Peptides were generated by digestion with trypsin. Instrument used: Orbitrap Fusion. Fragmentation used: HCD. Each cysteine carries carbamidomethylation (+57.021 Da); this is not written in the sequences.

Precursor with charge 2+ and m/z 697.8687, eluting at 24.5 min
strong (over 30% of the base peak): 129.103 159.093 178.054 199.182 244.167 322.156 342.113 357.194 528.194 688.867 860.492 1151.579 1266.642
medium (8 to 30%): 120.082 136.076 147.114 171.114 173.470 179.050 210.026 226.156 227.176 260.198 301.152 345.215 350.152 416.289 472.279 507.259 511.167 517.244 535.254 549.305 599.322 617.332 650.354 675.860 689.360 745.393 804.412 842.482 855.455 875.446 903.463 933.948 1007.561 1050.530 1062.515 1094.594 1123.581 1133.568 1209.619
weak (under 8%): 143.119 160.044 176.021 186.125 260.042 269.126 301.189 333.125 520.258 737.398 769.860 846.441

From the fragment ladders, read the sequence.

The neutral mass calculated from the precursor m/z 697.8687 and charge 2+ is 1393.723 Da.

y fragments, read from the C-terminus, starting with one water and one proton (19.018):
y1 147.114: +128.096 = K
y2 244.167: +97.053 = P
y3 345.215: +101.048 = T
y5 549.305: +204.090 = tentatively F + G, order unknown
y6 650.354: +101.049 = T
y8 860.492: +210.138 = tentatively L/I + P, order unknown
y9 1007.561: +147.069 = F
y10 1094.594: +87.033 = S
y11 1209.619: +115.025 = D
y12 1266.642: +57.023 = G
Remaining mass between the last y ion and MH+: 128.09 = K

b ions read from the N-terminal end; the starting point is a proton (1.007):
b2 186.125: +185.118 = tentatively G + K, order unknown
b3 301.152: +115.027 = D
b5 535.254: +234.102 = tentatively A + Y, or F + S, or H + P, order unknown
b7 745.393: +210.139 = tentatively L/I + P, order unknown
b8 846.441: +101.048 = T
b9 903.463: +57.022 = G
b10 1050.530: +147.067 = F
b11 1151.579: +101.049 = T
Interval from the last b ion to the full peptide (MH+ less H2O): 225.14 = tentatively K + P, order unknown

Combined: KGDSF[gap 210.139]TGFTPK. These steps give only the mass of each gap.

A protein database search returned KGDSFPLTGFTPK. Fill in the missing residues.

Gap 210.139 -> PL (210.137)
Peptide mass: 1393.724 Da (calculated).

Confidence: high, 99%
Annotation: y(1) 147.11 | y(2) 244.17 | y(3) 345.22 | y(5) 549.31 | y(6) 650.35 | y(8) 860.49 | y(9) 1007.56 | y(10) 1094.59 | y(11) 1209.62 | y(12) 1266.64 | b(2) 186.13 | b(3) 301.15 | b(5) 535.25 | b(7) 745.39 | b(8) 846.44 | b(9) 903.46 | b(10) 1050.53 | b(11) 1151.58 | y(1)-18 129.10 | y(2)-18 226.16 | y(8)-18 842.48 | b(5)-18 517.24 | b(11)-18 1133.57 | a(5) 507.26 | a(11) 1123.58 | parent-18^2+ 688.87 | parent-17^2+ 689.36 | internal PLTGFT 617.33 | Imm-F 120.08